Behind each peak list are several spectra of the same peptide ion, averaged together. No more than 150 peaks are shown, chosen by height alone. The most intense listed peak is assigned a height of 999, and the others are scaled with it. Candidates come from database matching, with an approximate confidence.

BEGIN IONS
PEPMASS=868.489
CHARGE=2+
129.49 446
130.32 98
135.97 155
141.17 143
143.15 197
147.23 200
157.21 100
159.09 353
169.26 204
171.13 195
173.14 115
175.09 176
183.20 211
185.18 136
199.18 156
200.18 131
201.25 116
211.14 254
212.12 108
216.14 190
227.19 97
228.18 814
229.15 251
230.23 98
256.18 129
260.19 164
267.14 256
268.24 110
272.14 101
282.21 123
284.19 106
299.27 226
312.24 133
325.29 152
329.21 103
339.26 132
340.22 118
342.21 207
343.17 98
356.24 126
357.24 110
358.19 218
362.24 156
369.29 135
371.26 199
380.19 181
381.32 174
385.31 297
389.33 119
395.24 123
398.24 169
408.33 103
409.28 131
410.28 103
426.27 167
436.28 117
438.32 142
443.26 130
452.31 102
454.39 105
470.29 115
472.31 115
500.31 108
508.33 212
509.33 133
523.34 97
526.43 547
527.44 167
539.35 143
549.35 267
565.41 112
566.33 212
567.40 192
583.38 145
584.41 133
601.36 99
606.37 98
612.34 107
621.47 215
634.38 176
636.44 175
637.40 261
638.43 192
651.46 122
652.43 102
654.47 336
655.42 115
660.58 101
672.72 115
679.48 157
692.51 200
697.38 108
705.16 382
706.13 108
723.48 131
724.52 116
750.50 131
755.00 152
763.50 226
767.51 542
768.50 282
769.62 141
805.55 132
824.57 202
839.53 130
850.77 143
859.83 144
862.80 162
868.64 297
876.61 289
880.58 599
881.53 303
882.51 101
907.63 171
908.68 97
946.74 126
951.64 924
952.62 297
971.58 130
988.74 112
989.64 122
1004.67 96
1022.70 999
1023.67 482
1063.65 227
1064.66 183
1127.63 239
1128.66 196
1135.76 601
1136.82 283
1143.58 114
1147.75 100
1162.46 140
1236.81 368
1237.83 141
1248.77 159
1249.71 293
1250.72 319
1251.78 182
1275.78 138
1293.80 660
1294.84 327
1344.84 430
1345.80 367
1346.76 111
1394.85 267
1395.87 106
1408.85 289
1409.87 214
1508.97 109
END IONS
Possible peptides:
1. LNNTGTLAALLQHELK (confidence 99%)
Modifications: none
Calculated mass: 1734.9628 Da
Bond coverage: 14 of 15
Fragment annotation: y1 (147.23), b2-NH3 (211.14), b2 (228.18), y2 (260.19), b3-NH3 (325.29), b3 (342.21), y3-H2O (371.26), y3 (389.33), b4-NH3 (426.27), b4 (443.26), a5 (472.31), b5 (500.31), y4-H2O (508.33), y4 (526.43), y4 isotope (527.44), b6-H2O (583.38), b6 (601.36), y5-H2O (636.44), y5-NH3 (637.40), y5 (654.47), y5 isotope (655.42), b7-NH3 (697.38), y6-NH3 (750.50), y6 (767.51), b9-NH3 (839.53), prec-H2O++ (859.83), y7 (880.58), y7 isotope (881.53), y8 (951.64), y9-H2O (1004.67), y9 (1022.70), y9 isotope (1023.67), y10 (1135.76), y10 isotope (1136.82), y11 (1236.81), y11 isotope (1237.83), y12-H2O (1275.78), y12 (1293.80), y12 isotope (1294.84), y13 (1394.85), y13 isotope (1395.87), y14 (1508.97)

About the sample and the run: The biological material was derived from Zea mays. Fragment ions were generated by HCD. Fragment masses are of low resolution, good to about 0.5 m/z.